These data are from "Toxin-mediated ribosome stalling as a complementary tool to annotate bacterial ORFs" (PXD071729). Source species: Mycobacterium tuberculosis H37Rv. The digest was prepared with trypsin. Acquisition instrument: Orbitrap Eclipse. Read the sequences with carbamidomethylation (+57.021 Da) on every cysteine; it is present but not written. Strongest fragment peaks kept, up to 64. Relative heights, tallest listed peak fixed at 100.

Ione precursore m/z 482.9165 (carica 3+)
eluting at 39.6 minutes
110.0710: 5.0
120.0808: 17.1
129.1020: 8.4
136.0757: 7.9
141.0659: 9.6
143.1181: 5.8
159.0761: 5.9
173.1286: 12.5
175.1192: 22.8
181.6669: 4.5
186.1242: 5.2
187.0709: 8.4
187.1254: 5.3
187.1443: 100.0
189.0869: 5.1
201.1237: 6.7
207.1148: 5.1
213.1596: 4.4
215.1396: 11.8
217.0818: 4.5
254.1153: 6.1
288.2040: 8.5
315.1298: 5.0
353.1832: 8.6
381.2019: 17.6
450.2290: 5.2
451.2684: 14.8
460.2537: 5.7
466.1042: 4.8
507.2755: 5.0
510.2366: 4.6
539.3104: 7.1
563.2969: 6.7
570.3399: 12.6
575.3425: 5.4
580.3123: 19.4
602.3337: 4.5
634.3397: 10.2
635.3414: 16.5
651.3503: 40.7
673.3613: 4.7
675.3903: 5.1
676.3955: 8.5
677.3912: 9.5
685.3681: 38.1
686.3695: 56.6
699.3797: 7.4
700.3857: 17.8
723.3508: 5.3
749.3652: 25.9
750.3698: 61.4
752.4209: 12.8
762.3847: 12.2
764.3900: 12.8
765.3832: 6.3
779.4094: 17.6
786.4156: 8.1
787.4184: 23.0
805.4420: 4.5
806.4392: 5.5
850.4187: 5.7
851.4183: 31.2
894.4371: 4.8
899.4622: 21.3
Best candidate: FSQGKPEAAADAVR
Assignment confidence: good
Elemental formula: C62H99N19O21
Calculated mass: 1445.7263 Da
Matched intensity: 10%
Bond coverage: 5 of 13
Taxon: Mycobacterium tuberculosis
Observed mass: 1445.728 Da
Order not fixed by the main ion series: F1-K5, P6-E7, D11-V13
Labelled peaks: {"immonium F": 120.08, "y1": 175.12, "a2": 207.11, "y9(2+)": 450.23, "y4": 460.25, "y6": 602.33, "y7": 673.36, "y9": 899.46}
Apparently also in the isolation window: ADQAEYLR, charge 2, m/z 483.24; its peaks: b2 187.07, y2 288.20, b3 315.13, y3 451.27, y4 580.31, y5 651.35, y6 779.41, y7 894.44